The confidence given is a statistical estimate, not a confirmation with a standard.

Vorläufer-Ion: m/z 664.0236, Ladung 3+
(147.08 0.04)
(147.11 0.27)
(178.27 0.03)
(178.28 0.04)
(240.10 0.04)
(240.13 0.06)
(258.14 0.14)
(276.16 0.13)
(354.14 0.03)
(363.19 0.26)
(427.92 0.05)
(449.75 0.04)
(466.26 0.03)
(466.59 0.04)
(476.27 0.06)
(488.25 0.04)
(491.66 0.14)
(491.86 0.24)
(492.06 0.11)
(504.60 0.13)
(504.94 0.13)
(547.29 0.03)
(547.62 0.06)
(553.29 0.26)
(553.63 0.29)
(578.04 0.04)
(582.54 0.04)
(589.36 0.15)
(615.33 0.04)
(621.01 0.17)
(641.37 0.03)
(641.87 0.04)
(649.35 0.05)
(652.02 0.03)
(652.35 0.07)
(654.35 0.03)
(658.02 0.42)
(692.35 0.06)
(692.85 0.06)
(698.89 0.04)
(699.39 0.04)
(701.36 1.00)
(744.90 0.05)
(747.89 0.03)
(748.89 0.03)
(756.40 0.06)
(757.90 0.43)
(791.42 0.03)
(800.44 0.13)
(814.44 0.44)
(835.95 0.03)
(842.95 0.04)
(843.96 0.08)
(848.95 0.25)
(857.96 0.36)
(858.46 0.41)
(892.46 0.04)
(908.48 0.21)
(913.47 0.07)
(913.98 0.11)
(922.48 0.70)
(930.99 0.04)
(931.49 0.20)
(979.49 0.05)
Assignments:
- y1, 147.11
- y2, 276.16
- y3, 363.19
- y4, 476.27
- y5, 589.36
- y7, 791.42
- y8, 892.46
- y9, 979.49
- y16(3+), 621.01
- b7(2+), 449.75
- b12(2+), 701.36
- b13(2+), 757.90
- b14(2+), 814.44
- b15(2+), 857.96
- b16(2+), 922.48
- y2-H2O, 258.14
- y13-NH3(2+), 744.90
- y15-NH3(2+), 858.46
- b2-H2O, 240.10
- b3-H2O, 354.14
- b12-H2O(2+), 692.35
- b12-NH3(2+), 692.85
- b13-H2O(2+), 748.89
- b15-H2O(2+), 848.95
- b16-H2O(2+), 913.47
- prec-H2O(3+), 658.02
- b16-H2O(2+) M+1, 913.98
Best hit: EQNLTRRISTSDILSEK (confident)
Monoisotopic mass: 1989.0491 Da | Share of listed intensity explained: 66% | Bonds covered: 10 of 16 | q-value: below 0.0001 | Protein: Zinc finger C3H1 domain-containing protein (ZFC3H1, O60293) | Protein positions: 344-360 | Protein's organism: Homo sapiens | Residues the ladder does not order: Q2-R7, S11-D12

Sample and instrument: The study covers Homo sapiens and Mus musculus. Experimental condition: genotype: JMJD5 catalytically dead mutant. Protease for the digest: trypsin. Fragment spectra were generated by HCD and measured on Orbitrap Fusion Lumos.